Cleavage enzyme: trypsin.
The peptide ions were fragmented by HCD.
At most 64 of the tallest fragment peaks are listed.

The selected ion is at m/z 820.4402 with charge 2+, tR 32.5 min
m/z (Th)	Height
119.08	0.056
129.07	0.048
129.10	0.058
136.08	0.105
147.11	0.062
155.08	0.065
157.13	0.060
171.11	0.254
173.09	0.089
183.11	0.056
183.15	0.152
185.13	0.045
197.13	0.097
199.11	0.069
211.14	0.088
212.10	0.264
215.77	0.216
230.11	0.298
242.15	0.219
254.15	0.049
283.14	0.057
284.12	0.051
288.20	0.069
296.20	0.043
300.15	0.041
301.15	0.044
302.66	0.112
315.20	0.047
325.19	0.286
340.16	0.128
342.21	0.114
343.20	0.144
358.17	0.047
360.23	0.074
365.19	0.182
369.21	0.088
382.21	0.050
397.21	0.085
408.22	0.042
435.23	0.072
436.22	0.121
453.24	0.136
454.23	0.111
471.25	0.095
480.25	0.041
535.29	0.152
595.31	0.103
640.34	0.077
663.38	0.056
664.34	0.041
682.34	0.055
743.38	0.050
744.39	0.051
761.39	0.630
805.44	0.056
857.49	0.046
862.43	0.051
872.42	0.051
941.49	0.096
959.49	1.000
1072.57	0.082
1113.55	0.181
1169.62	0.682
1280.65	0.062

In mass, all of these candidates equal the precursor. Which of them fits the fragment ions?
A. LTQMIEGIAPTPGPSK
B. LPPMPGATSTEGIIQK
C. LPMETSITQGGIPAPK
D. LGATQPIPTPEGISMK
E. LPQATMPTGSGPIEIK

Answer D: LGATQPIPTPEGISMK.

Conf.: secure, 99%
Fragment ions:
- 129.07: int. GA
- 129.10: y1-H2O+
- 147.11: y1+
- 155.08: int. AT-H2O
- 171.11: b2+
- 173.09: int. AT
- 183.15: int. PI-CO
- 199.11: int. PT
- 211.14: int. PI
- 212.10: int. TQ-H2O
- 230.11: int. TQ
- 242.15: b3+
- 283.14: int. ATQ-H2O
- 284.12: int. PEG
- 300.15: int. EGI
- 301.15: int. ATQ
- 315.20: a4+
- 325.19: b4-H2O+
- 343.20: b4+
- 358.17: int. GATQ
- 365.19: y3+
- 397.21: int. PEGI
- 453.24: b5-H2O+
- 454.23: b5-NH3+
- 471.25: b5+
- 480.25: y9++
- 535.29: y5+
- 595.31: int. PTPEGI
- 640.34: y12-H2O++
- 663.38: b7-H2O+
- 761.39: y7+
- 862.43: y8+
- 959.49: y9+
- 1072.57: y10+
- 1169.62: y11+
- 1280.65: y12-NH3+